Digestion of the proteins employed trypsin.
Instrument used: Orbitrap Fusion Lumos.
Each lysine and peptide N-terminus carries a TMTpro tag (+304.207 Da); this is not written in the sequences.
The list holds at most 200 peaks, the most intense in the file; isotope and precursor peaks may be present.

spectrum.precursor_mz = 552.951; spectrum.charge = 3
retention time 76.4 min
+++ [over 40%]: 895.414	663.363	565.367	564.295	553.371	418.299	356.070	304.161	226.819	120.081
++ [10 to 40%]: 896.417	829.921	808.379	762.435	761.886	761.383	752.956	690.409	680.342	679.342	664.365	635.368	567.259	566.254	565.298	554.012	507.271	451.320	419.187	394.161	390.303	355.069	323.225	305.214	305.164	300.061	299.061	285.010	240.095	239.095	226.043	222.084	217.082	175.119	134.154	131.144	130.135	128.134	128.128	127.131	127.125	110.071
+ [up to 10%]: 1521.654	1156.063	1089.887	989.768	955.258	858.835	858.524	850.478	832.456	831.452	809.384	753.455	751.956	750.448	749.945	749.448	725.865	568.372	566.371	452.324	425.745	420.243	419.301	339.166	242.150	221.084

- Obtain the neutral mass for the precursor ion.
  Taking the proton mass 1.00728 off the m/z and then multiplying by 3 gives 1655.831 Da.

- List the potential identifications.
  DSGVVSELFDER (99%)

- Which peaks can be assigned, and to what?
  120.081 -> imm F; 127.125 -> reporter ion; 127.131 -> reporter ion; 128.128 -> reporter ion; 128.134 -> reporter ion; 130.135 -> reporter ion; 131.144 -> reporter ion; 134.154 -> reporter ion; 175.119 -> y1; 217.082 -> internal SE; 304.161 -> y2; 305.164 -> y2 iso1; 305.214 -> tag ion; 419.187 -> y3; 420.243 -> b1; 507.271 -> b2; 564.295 -> b3; 565.298 -> b3 iso1; 566.254 -> y4; 567.259 -> y4 iso1; 635.368 -> a4; 663.363 -> b4; 664.365 -> b4 iso1; 679.342 -> y5; 680.342 -> y5 iso1; 762.435 -> b5; 808.379 -> y6; 809.384 -> y6 iso1; 831.452 -> b6-H2O; 832.456 -> b6-H2O iso1; 895.414 -> y7; 896.417 -> y7 iso1

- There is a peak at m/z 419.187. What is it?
  Peak m/z 419.187 -> y3: the last 3 residues (DER), charge 1+.